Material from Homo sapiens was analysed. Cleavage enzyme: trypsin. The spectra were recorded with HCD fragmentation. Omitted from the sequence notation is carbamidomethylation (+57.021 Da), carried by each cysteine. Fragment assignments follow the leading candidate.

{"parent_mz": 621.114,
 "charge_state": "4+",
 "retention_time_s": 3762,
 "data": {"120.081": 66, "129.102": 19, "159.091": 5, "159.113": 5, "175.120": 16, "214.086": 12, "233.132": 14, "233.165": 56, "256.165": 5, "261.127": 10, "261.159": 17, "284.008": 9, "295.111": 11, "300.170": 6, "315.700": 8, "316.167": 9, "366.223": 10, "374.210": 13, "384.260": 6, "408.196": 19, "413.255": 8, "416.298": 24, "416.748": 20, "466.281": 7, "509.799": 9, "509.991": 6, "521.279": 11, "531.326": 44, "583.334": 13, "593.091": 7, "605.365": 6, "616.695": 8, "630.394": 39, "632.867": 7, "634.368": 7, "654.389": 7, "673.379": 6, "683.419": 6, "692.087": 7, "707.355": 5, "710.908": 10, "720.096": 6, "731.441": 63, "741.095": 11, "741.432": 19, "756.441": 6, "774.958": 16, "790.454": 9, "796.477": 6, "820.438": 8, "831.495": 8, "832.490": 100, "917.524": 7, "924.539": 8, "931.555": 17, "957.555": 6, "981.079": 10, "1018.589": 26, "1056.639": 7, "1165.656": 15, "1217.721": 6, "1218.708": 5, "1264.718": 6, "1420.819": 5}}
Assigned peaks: 120.081 immonium F, 159.091 immonium W, 175.120 y1, 233.132 internal M[+15.9949]I-CO, 233.165 a2, 256.165 internal GVV, 261.127 internal M[+15.9949]I, 261.159 b2, 295.111 internal FM[+15.9949], 300.170 internal LW, 315.700 y5(2+), 366.223 y6(2+), 374.210 internal M[+15.9949]IL, 384.260 internal KGVV, 408.196 b3, 413.255 internal ILW, 416.298 y3, 416.748 y7(2+), 466.281 y8(2+), 509.799 y9(2+), 521.279 b4, 531.326 y4, 583.334 y10(2+), 616.695 y16(3+), 630.394 y5, 632.867 y11(2+), 634.368 b5, 654.389 y17(3+), 692.087 y18(3+), 710.908 y13(2+), 731.441 y6, 741.095 y19(3+), 741.432 y19(3+) iso1, 756.441 b6-CH4SO, 774.958 y14(2+), 820.438 b6, 831.495 y15(2+), 832.490 y7, 917.524 b16-H2O(2+), 924.539 y16(2+), 931.555 y8, 981.079 y17(2+), 1018.589 y9, 1165.656 y10, 1217.721 b10, 1264.718 y11, 1420.819 y13
Best match: LFM[+15.9949]ILWLKGVVFSVTTVDLKR
Conf.: high
PTMs: oxidation on M3 | Formula: C119H193N27O28S | Calculated monoisotopic mass: 2480.4229 Da | Share of listed intensity explained: 86% | Protein match: Chloride intracellular channel protein 4 (CLIC4, Q9Y696) | Residues: 41-61 | Precursor neutral mass: 2480.427 Da | Residues whose order the peaks leave open: L1-F2, G9-V10, L19-K20